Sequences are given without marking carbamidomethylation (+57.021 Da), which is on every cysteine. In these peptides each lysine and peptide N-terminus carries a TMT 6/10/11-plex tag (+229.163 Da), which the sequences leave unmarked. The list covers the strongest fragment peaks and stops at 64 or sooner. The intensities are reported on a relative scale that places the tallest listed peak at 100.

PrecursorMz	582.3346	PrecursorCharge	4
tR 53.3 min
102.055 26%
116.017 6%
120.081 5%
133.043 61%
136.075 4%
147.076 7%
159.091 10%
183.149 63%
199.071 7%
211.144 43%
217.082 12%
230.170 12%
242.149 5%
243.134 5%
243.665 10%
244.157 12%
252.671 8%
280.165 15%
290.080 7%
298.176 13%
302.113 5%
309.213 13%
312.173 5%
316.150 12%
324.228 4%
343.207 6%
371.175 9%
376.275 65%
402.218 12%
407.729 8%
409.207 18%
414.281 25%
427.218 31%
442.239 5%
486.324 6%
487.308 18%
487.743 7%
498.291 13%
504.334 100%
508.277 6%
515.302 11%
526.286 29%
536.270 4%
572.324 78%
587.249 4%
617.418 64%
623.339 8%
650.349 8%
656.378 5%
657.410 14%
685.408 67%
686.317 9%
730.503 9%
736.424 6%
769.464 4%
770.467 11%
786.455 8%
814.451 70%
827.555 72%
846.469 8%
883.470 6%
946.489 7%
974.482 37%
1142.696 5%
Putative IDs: {"GDLGLECPLSEVPIIQK": "99%"}
Molecular formula: C98[13C]8H178N22[15N]2O31S
Error: +3.1 ppm
Intensity explained: 85%
Bond coverage: 12 of 16
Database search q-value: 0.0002
Precursor neutral mass: 2325.309 Da
Order taken from the database: G1-D2, P8-L9, S10-V12
Explained peaks:
E immonium: 102.055
C(cam) immonium: 133.043
internal PL-CO: 183.149
internal SE-H2O: 199.071
internal PL: 211.144
internal SE: 217.082
intact tag: 230.170
internal IQ: 242.149
internal LE: 243.134
y2-NH3++: 244.157
y2++: 252.671
internal PLS-H2O: 280.165
internal EC: 290.080
internal PLS: 298.176
y3++: 309.213
internal SEV: 316.150
internal PII: 324.228
internal CPL: 371.175
y1: 376.275
b2: 402.218
y5++: 414.281
internal PLSE: 427.218
y2-H2O: 486.324
a3: 487.308
y2: 504.334
b3: 515.302
internal PLSEV: 526.286
b4: 572.324
y3: 617.418
internal PLSEVP: 623.339
a5: 657.410
b5: 685.408
y4: 730.503
a6: 786.455
b6: 814.451
y5: 827.555
a7: 946.489
b7: 974.482
y8: 1142.696

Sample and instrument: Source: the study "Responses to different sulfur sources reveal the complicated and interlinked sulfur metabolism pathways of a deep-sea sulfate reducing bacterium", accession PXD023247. Sampled organism(s): Oceanidesulfovibrio marinus. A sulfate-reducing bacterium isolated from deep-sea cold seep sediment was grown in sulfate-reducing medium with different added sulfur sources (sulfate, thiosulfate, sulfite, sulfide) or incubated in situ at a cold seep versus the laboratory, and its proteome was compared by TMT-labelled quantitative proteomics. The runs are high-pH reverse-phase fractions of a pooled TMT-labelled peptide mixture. Conditions of this sample: run type: fraction series; strain: CS1; material: cells. Proteins were proteolysed with trypsin. MS/MS on Q Exactive Plus, fragmentation by HCD.